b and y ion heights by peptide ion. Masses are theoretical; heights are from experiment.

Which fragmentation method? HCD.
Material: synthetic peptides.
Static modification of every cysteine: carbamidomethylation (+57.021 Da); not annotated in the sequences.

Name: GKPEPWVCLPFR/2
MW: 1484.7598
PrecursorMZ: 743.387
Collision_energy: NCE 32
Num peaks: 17
175.12 4 y1
186.12 15 b2
283.18 3 b3
412.22 8 b4
419.24 13 y3
489.25 2 y7++
532.32 6 y4
537.78 84 y8++
650.83 14 y10++
656.33 3 b11++
692.35 29 y5
714.88 2 y11++
791.42 32 y6
977.50 16 y7
1074.56 100 y8
1203.60 9 y9
1300.65 30 y10

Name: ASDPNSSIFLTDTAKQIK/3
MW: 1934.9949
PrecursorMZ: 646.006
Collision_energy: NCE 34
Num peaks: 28
147.11 50 y1
159.08 40 b2
260.20 22 y2
274.10 20 b3
344.72 14 y6++
371.16 6 b4
388.26 24 y3
452.76 34 y8++
509.30 24 y9++
516.35 27 y4
582.83 45 y10++
587.39 23 y5
639.38 20 y11++
682.89 16 y12++
688.44 39 y6
726.41 35 y13++
772.35 4 b8
783.43 35 y14++
803.46 52 y7
831.96 62 y15++
889.47 11 y16++
904.51 100 y8
1017.59 56 y9
1164.66 74 y10
1277.75 14 y11
1364.78 9 y12
1451.81 10 y13
1565.85 3 y14

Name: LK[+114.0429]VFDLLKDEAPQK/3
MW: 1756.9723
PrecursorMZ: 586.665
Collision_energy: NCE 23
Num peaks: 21
147.11 9 y1
356.23 16 b2
372.22 4 y3
408.22 21 y7++
443.26 3 y4
455.30 6 b3
521.30 34 y9++
572.30 12 y5
593.85 8 b9++
602.37 4 b4
652.35 20 y11++
658.37 8 b10++
687.33 25 y6
693.89 16 b11++
701.88 100 y12++
717.39 20 b5
806.44 12 b13++
815.43 16 y7
822.95 20 y13++
830.48 12 b6
943.56 17 b7

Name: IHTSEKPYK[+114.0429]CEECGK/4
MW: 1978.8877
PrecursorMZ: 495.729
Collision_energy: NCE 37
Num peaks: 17
147.11 12 y1
204.13 25 y2
251.15 100 b2
352.20 15 b3
364.16 44 y3
493.21 26 y4
568.27 7 b5
594.24 4 y8++
622.25 17 y5
622.94 5 y14+++
642.77 12 y9++
706.82 3 y10++
782.28 30 y6
814.86 5 y12++
1024.42 6 y7
1187.48 5 y8
1284.53 9 y9

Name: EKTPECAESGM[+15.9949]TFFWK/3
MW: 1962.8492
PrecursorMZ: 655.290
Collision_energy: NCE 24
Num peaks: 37
147.11 28 y1
258.14 10 b2
333.19 42 y2
359.19 19 b3
373.16 5 b6++
408.68 13 b7++
438.21 10 y6++
466.72 9 y7++
473.20 15 b8++
480.26 33 y3
510.24 34 y8++
516.72 8 b9++
545.23 4 b10++
574.76 7 y9++
585.29 12 b5
610.28 13 y10++
618.75 6 b11++
627.33 31 y4
669.27 9 b12++
690.29 13 y11++
728.38 50 y5
742.81 7 b13++
745.32 10 b6
803.34 31 y13++
816.36 17 b7
853.86 22 y14++
875.41 21 y6
909.38 11 b15++
917.91 3 y15++
932.43 49 y7
945.40 19 b8
1019.47 100 y8
1032.43 3 b9
1089.45 4 b10
1148.51 30 y9
1219.55 9 y10
1236.49 2 b11

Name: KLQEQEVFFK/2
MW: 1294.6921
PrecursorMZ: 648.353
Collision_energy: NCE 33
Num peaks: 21
147.11 71 y1
242.19 20 b2
294.18 100 y2
370.24 16 b3
378.70 7 b6++
428.23 4 b7++
441.25 65 y3
499.29 7 b4
527.76 4 y8++
540.32 31 y4
584.31 2 y9++
627.35 7 b5
669.36 16 y5
756.39 38 b6
797.42 20 y6
855.46 51 b7
926.46 36 y7
1002.53 47 b8
1054.52 56 y8
1149.59 13 b9
1167.60 49 y9

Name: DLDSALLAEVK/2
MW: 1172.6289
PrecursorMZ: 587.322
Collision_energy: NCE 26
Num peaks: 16
147.11 5 y1
229.12 40 b2
246.18 8 y2
344.15 21 b3
375.22 6 y3
431.18 9 b4
446.26 17 y4
502.21 8 b5
559.34 24 y5
615.30 7 b6
672.43 33 y6
728.38 3 b7
743.47 30 y7
799.42 6 b8
830.50 35 y8
945.53 100 y9